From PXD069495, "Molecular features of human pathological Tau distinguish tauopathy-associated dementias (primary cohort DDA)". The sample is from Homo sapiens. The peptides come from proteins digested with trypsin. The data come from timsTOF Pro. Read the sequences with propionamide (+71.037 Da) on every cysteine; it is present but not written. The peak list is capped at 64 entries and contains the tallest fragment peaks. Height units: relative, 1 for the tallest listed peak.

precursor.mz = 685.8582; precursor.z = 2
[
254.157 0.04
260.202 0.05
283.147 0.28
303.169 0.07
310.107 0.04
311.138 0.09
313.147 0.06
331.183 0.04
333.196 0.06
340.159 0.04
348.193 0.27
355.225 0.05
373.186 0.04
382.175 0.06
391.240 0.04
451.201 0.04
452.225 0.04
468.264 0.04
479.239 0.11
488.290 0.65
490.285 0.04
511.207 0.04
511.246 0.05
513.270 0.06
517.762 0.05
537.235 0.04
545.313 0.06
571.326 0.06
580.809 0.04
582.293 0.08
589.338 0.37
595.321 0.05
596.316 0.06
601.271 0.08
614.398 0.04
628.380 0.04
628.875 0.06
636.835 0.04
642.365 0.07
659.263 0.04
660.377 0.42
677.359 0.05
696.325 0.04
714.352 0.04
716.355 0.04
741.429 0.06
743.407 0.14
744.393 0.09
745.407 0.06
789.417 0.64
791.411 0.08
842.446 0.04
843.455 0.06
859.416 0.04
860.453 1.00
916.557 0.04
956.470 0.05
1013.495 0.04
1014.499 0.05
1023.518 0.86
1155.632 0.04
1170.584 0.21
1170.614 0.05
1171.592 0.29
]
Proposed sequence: SLFYAEATPMLK, secure
Elemental formula: C64H99N13O18S
Theoretical neutral mass: 1369.6952 Da
Precursor error: +4.9 ppm
Neutral mass: 1369.702 Da
Stretches of unproven order: S1-L2, L11-K12
Marked peaks: y_2 260.202; internal FY-CO 283.147; internal FY 311.138; b_3 348.193; internal FYA 382.175; y_3 391.240; y_4 488.290; b_4 511.246; y_5-H2O 571.326; b_5 582.293; y_5 589.338; y_6-H2O 642.365; y_6 660.377; y_7 789.417; y_8-H2O 842.446; y_8 860.453; y_9 1023.518; y_10 1170.584; y_10+i 1171.592